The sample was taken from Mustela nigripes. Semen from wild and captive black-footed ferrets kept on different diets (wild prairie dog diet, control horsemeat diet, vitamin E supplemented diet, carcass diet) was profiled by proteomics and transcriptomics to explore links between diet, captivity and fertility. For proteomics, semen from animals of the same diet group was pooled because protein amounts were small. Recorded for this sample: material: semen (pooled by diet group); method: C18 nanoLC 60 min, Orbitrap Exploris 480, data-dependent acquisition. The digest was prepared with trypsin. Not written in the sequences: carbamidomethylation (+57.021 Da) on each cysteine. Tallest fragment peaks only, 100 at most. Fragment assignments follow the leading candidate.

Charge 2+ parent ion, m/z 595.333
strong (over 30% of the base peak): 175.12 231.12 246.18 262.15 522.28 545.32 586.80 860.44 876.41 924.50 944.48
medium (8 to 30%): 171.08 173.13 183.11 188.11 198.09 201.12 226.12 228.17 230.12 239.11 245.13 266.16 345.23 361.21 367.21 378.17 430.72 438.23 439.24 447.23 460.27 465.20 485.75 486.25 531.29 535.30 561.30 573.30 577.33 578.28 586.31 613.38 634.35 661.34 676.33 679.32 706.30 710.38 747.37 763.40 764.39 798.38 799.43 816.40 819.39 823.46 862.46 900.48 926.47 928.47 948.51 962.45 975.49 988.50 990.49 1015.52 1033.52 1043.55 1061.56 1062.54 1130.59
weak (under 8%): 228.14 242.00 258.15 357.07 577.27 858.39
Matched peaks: 246.18 -> y2 +VK; 361.21 -> y3 +D; 460.27 -> y4 +V; 710.38 -> y6 +SY; 823.46 -> y7 +L; 924.50 -> y8 +T; 1061.56 -> y9 +H; 531.29 -> y9(2+); 266.16 -> b2 +KH; 367.21 -> b3 +T; 944.48 -> b8; 1043.55 -> b9 +V; 522.28 -> b9(2+); 228.17 -> y2-18; 926.47 -> b8-18; 378.17 -> int YVD; 465.20 -> int SYVD
Assignment: KHTLSYVDVK
Conf.: 0.99
Close rivals: none found
Modified residues: none; Formula: C54H88N14O16; Theoretical neutral mass: 1188.6503 Da; Intensity explained: 25%; Cleavages seen: 8 of 9; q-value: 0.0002; Order not shown by the fragments: S5-Y6